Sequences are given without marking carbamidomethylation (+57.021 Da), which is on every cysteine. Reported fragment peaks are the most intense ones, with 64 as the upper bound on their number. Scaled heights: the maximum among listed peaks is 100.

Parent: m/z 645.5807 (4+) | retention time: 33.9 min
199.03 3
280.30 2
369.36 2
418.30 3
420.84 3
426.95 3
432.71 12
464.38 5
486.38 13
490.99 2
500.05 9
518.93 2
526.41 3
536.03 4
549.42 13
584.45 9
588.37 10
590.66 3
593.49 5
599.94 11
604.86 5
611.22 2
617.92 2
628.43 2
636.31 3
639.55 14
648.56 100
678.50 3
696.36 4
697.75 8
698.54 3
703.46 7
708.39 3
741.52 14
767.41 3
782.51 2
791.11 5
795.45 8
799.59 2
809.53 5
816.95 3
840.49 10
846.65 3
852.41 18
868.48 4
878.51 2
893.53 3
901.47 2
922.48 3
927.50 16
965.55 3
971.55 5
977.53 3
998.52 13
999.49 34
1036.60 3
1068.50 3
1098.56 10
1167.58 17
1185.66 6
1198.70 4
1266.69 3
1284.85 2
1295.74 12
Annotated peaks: 418.30: y4, 420.84: y8^2, 432.71: y13^3, 464.38: y9^2, 500.05: y10^2 or b10^2, 549.42: y11^2, 584.45: b12-H2O^2, 588.37: y6, 593.49: b12^2, 599.94: y12^2, 639.55: y13-H2O^2, 648.56: y13^2, 696.36: b7, 703.46: y7, 741.52: y15^2, 767.41: a8, 791.11: y16^2, 795.45: b8, 840.49: y8, 852.41: b9, 927.50: y9, 998.52: y10, 999.49: b10, 1098.56: b11, 1167.58: b12-H2O, 1185.66: b12, 1198.70: y12, 1266.69: b13-H2O, 1295.74: y13
Candidates, best first:
1. MAADHLGVGFVSVPTVASHDGIVSGR | almost certain, 99%
Modifications: none
Calculated mass: 2578.2962 Da
Share of listed intensity explained: 76%
Cleavages seen: 15 of 25
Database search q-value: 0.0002
Observed mass: 2578.294 Da

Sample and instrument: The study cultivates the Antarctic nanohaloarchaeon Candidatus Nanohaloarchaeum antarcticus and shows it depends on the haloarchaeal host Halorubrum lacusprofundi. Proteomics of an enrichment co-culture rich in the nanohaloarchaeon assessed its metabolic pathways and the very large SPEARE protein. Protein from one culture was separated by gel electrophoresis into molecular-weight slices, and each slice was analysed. Digest: trypsin. The spectra were recorded on Orbitrap Fusion Lumos. The fragment scans are low resolution (about ±0.5 m/z).